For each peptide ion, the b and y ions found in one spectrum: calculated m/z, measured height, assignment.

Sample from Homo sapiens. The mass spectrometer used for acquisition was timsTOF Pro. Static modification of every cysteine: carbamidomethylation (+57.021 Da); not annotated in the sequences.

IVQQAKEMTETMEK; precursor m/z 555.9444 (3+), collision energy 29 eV
276.155 <28> y2
407.196 <100> y3
508.244 <54> y4
515.273 <74> b9^2+
579.795 <77> b10^2+
630.319 <95> b11^2+
637.286 <44> y5
663.307 <15> y11^2+
760.360 <28> b13^2+
776.871 <37> y13^2+
869.374 <72> y7
1259.630 <13> b11

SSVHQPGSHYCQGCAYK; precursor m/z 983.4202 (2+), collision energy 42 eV
411.199 <48> b4
539.257 <100> b5
598.265 <31> y5
726.324 <26> y6
780.363 <34> b8
886.355 <81> y7
1427.583 <43> y12

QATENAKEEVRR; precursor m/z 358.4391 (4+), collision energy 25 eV
215.648 <77> y3^2+
280.169 <54> y4^2+
344.690 <37> y5^2+
372.188 <41> b7^2+
408.738 <50> y6^2+
430.288 <27> y3
444.257 <59> y7^2+
501.278 <73> y8^2+
544.236 <9> b5
559.331 <52> y4
565.799 <100> y9^2+
616.323 <67> y10^2+
688.374 <20> y5

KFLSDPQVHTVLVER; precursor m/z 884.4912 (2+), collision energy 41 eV
276.171 <51> b2
389.255 <30> b3
403.230 <6> y3
476.287 <15> b4
516.314 <28> y4
591.314 <100> b5
688.366 <14> b6
716.430 <7> y6
816.425 <13> b7
853.489 <33> y7
915.493 <27> b8
952.557 <32> y8
1052.552 <12> b9
1080.616 <15> y9
1153.600 <14> b10
1177.669 <33> y10
1292.696 <7> y11